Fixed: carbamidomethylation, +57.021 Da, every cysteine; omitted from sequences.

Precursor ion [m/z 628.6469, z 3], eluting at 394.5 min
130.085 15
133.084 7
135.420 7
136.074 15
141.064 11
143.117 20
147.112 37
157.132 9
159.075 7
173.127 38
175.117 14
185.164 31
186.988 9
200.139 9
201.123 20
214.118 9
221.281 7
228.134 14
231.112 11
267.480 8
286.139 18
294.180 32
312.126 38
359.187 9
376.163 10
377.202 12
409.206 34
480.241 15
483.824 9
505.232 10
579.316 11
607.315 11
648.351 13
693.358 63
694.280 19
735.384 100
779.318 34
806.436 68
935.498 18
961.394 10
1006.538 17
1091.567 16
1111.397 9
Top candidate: QFAEM(+15.99)AVDAVLNVADFK, 99%
Mods: oxidation on M5
Calculated mass: 1882.9135 Da
Precursor error: +2.8 ppm
Bond coverage: 9 of 16
Source protein: T-complex protein 1 subunit epsilon (TRIADDRAFT_37252, B3RQ14)
Residues: 185-201
Precursor neutral mass: 1882.919 Da
Peak annotations: y1-NH3 = 130.085, y1 = 147.112, int. AVD = 286.139, y2 = 294.180, y3 = 409.206, y4 = 480.241, y5 = 579.316, y6 = 693.358, b6 = 694.280, y7 = 806.436, b9-H2O = 961.394, y10 = 1091.567

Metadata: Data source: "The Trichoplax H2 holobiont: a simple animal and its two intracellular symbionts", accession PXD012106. The biological source of the sample is Trichoplax sp. H2. Sample details: material: whole animals. Digestion: trypsin. The spectra come from Q Exactive, and fragmentation was by HCD.